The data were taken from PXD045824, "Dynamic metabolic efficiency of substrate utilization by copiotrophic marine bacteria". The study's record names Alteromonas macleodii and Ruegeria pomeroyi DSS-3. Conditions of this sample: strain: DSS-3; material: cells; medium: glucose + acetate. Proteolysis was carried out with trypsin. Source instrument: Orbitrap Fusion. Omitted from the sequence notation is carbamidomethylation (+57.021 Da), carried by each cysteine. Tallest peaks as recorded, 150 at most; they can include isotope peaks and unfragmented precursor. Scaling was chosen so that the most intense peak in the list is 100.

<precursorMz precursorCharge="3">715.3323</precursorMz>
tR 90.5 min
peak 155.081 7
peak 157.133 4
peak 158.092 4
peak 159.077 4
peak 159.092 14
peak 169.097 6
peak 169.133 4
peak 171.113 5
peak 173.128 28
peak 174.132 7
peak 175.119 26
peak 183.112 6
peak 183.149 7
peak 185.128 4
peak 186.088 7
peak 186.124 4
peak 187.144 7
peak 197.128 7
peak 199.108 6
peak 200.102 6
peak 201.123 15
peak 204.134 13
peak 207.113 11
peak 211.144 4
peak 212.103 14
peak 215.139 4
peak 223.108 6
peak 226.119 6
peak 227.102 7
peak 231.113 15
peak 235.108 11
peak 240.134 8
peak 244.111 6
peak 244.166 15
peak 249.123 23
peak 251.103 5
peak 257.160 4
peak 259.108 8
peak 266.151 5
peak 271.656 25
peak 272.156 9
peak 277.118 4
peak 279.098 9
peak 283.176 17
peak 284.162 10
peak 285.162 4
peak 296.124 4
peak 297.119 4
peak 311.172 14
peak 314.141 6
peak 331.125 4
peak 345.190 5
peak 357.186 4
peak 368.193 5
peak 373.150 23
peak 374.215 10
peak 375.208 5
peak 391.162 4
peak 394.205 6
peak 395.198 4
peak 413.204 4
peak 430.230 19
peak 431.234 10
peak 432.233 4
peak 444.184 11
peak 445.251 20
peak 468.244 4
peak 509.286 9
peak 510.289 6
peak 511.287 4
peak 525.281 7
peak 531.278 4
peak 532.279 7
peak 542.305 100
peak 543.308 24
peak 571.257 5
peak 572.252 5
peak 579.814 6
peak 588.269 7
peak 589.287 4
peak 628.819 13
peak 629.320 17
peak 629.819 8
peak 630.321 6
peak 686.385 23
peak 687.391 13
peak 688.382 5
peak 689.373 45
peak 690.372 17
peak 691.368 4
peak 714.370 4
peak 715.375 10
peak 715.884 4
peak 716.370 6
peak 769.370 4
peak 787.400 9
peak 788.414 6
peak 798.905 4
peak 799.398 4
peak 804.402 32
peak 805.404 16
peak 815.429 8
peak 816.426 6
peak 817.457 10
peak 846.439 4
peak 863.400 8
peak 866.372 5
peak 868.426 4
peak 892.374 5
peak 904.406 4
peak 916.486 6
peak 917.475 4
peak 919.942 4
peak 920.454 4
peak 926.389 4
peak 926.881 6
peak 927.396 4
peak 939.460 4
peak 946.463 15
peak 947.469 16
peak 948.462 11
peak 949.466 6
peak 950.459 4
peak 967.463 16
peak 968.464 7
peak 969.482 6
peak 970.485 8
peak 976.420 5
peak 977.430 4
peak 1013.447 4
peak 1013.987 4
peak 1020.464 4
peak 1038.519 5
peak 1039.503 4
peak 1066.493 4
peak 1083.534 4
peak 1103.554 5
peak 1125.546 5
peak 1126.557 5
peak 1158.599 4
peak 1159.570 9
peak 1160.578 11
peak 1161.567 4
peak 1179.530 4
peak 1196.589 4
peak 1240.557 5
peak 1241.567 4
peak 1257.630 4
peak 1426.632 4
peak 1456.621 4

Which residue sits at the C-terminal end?
Arginine, symbol R.

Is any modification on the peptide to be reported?
No modifications to list.

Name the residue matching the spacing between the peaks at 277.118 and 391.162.
Spacing 114.044 -> asparagine (N), residue mass 114.043.

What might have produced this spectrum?
EFNAQKWDSAYDFPAAQR (99%)

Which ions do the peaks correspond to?
y5 542.305, y6 689.373, y7 804.402, y1 175.119, y5^2 271.656, y5 isotope 543.308, a2 249.123, b3-H2O 373.150, y4 445.251, y6 isotope 690.372, y8 967.463, y7 isotope 805.404, immonium W 159.092, int. AY 235.108, b4-H2O 444.184, int. AY-CO 207.113, y3 374.215, int. YD 279.098, y5^2 isotope 272.156, int. PAA 240.134, b2-H2O 259.108, y8 isotope 968.464, int. NA 186.088, y5-NH3 525.281, int. AQ 200.102, int. PA 169.097, int. PAAQ 368.193, int. YD-CO 251.103, y11 1240.557, y6^2 345.190, y3-NH3 357.186, y11 isotope 1241.567, b3 391.162, b2 277.118, y12 1426.632, int. SA 159.077, y1-NH3 158.092, int. QK 257.160

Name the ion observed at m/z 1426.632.
That's y12 at m/z 1426.632, in other words the last 12 residues (WDSAYDFPAAQR), charge 1+.

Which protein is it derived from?
ABC transporter, periplasmic substrate-binding protein (SPO2066, Q5LRQ9, Ruegeria pomeroyi), residues 282 to 299.